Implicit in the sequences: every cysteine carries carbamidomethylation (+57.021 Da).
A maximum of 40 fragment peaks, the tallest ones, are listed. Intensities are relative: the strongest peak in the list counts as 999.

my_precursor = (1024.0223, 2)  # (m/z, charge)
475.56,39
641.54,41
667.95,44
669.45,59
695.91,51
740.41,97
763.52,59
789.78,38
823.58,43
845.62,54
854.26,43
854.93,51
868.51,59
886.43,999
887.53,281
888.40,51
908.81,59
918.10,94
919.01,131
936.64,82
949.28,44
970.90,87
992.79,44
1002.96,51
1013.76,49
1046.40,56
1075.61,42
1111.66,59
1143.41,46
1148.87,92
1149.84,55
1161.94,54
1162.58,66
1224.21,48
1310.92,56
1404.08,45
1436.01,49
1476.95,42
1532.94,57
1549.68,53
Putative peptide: VIWVNTWFDPGKEADAAK
Match confidence: almost certain, 99%
Also possible: none close
Modified residues: none; Molecular formula: C96H139N23O27; Monoisotopic mass: 2046.0211 Da; Error: +4.4 ppm; Explained intensity: 51%; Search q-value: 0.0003
Annotated peaks: 886.43 (y9), 1148.87 (y11), 667.95 (y12 2+), 1549.68 (y14), 918.10 (y16 2+), 1046.40 (b8), 868.51 (y9-H2O), 1143.41 (b9-H2O), 887.53 (y9 13C), 1149.84 (y11 13C)

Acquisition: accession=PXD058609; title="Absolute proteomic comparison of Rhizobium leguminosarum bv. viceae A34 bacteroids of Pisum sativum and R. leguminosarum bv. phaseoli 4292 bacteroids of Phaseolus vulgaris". Recorded for this sample: material: root nodule bacteroids. Digest: trypsin. MS instrument: LTQ Orbitrap | fragmentation: CID. Fragment masses are of low resolution, good to about 0.5 m/z.